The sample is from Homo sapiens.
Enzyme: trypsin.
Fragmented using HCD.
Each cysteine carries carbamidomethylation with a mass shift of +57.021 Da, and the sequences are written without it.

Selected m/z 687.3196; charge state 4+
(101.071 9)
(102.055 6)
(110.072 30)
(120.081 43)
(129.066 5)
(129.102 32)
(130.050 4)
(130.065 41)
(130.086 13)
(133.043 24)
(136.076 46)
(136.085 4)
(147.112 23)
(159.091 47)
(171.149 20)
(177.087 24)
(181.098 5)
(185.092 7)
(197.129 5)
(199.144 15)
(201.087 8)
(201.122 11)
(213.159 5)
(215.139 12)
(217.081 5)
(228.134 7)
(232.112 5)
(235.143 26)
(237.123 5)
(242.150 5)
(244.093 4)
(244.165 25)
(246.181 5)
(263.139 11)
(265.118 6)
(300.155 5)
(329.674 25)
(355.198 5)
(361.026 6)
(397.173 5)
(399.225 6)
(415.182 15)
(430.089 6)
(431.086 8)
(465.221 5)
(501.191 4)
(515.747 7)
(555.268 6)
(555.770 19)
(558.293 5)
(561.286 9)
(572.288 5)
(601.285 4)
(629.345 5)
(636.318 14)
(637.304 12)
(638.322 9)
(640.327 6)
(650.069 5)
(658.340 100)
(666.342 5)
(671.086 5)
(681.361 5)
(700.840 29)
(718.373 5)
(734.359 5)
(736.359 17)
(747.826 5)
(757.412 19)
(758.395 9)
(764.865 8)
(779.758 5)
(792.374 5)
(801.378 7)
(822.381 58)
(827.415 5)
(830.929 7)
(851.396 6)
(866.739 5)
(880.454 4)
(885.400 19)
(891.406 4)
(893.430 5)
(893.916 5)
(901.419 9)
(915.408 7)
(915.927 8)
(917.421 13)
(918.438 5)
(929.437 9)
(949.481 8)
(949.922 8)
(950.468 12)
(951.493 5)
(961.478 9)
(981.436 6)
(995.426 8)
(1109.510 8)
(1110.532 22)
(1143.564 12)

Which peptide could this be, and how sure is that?
#1 SAWRHYQTIQEAGDWCVPSTEPK | very high, 99%

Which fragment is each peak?
Imm-Q (101.07) | Imm-E (102.06) | Imm-H (110.07) | AG internal (129.07) | y1-H2O (129.10) | y1-NH3 (130.09) | Imm-C(cam) (133.04) | Imm-Y (136.08) | y1 (147.11) | Imm-W (159.09) | PS internal (185.09) | VP internal (197.13) | EA internal (201.09) | TI internal (215.14) | IQ internal (242.15) | AGD internal (244.09) | y2 (244.17) | y6²⁺ (329.67) | y3-H2O (355.20) | PSTE internal (415.18) | b7²⁺ (465.22) | b8²⁺ (515.75) | y5 (561.29) | b9²⁺ (572.29) | y20⁴⁺ (601.29) | b10²⁺ (636.32) | b5 (638.32) | y6-H2O (640.33) | y6 (658.34) | b11²⁺ (700.84) | b12²⁺ (736.36) | y7 (757.41) | b13²⁺ (764.87) | b6 (801.38) | b14²⁺ (822.38) | b15²⁺ (915.41) | b7 (929.44) | b16²⁺ (995.43) | b9 (1143.56)